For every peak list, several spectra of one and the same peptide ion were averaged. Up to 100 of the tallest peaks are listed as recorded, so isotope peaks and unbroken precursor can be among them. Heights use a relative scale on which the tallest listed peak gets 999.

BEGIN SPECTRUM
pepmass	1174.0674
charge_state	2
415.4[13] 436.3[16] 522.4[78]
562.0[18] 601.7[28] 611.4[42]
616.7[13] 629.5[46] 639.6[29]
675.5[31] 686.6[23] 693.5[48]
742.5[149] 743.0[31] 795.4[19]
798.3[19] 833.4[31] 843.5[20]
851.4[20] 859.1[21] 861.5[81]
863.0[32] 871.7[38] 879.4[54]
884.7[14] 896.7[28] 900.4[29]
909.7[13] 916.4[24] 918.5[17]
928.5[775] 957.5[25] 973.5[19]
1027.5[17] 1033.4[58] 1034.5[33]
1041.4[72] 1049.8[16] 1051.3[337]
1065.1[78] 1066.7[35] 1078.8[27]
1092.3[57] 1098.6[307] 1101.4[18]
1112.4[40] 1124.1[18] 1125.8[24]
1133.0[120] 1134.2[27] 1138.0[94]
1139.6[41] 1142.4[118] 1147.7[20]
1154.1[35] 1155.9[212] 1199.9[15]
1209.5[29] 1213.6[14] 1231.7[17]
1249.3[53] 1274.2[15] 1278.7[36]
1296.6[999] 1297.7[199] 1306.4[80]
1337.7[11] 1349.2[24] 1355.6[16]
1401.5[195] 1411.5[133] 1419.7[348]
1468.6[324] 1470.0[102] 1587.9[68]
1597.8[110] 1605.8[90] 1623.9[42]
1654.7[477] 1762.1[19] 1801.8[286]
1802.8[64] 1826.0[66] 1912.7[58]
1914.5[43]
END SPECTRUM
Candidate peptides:
1. AM(+15.99)LTLFGEGDPTGIGEGYSFIR, very strong
Calculated mass: 2346.1202 Da | Intensity explained: 73% | Bond coverage: 13 of 21 | Protein: Putative transcription initiation factor TFIID 111 kDa subunit (SPAC2G11.14, Q09813) | Stretches of unproven order: A1-M2, L3-L5, P11-T12, G15-E16, G17-Y18, F20-R22
Fragment annotation: 522.4 [y4]; 675.5 [b6-H2O]; 693.5 [b6]; 742.5 [y6]; 861.5 [b8-H2O]; 879.4 [b8]; 928.5 [y8]; 1033.4 [b10-H2O]; 1034.5 [b10-H2O 13C]; 1041.4 [y9]; 1051.3 [b10]; 1065.1 [y20++]; 1098.6 [y10]; 1296.6 [y12]; 1297.7 [y12 13C]; 1306.4 [b13]; 1401.5 [b14-H2O]; 1411.5 [y13]; 1419.7 [b14]; 1468.6 [y14]; 1597.8 [y15]; 1605.8 [b16]; 1654.7 [y16]; 1801.8 [y17]; 1802.8 [y17 13C]; 1826.0 [b18]; 1912.7 [b19]

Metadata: The material is from Schizosaccharomyces pombe. Fragmentation method: CID. MS2 resolution: low (0.5 m/z tolerance).